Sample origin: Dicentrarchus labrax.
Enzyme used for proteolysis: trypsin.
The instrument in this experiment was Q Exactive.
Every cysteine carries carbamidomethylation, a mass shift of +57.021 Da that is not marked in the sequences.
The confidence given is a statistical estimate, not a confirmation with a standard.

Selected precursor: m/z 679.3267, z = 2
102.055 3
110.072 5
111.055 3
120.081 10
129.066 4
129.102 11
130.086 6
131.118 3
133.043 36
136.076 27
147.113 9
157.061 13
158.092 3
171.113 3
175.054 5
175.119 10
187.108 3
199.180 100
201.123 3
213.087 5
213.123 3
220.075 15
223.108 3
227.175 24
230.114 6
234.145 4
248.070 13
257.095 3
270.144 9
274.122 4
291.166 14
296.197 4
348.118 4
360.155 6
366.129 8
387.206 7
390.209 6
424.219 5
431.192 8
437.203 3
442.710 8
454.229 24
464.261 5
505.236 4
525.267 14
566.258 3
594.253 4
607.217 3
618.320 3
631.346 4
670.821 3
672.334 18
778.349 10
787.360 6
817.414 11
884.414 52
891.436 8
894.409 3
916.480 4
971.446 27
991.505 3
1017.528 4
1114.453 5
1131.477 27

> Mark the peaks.
m/z 147.113: y1+ +K
m/z 234.145: y2+ +S
m/z 291.166: y3+ +G
m/z 454.229: y4+ +Y
m/z 525.267: y5+ +A
m/z 672.334: y6+ +F
m/z 787.360: y7+ +D
m/z 884.414: y8+ +P
m/z 442.710: y8++
m/z 971.446: y9+ +S
m/z 1131.477: y10+ +C
m/z 227.175: b2+ +LI
m/z 387.206: b3+ +C
m/z 129.102: y1-H2O+
m/z 130.086: y1-NH3+
m/z 437.203: y4-NH3+
m/z 1114.453: y10-NH3+
m/z 199.180: a2+
m/z 213.087: internal PD
m/z 220.075: internal CS-CO
m/z 248.070: internal CS
m/z 274.122: internal IC
m/z 360.155: internal PDF
m/z 431.192: internal PDFA
m/z 594.253: internal PDFAY
m/z 120.081: imm(F)
m/z 133.043: imm(C(cam))
m/z 136.076: imm(Y)

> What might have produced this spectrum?
  LICSPDFAYGSK (99%)

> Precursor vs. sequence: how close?
Taking 679.3265 as the calculated m/z, the error equals +0.3 ppm.

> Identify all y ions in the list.
y1, y2, y3, y4, y5, y6, y7, y8, y9 and y10.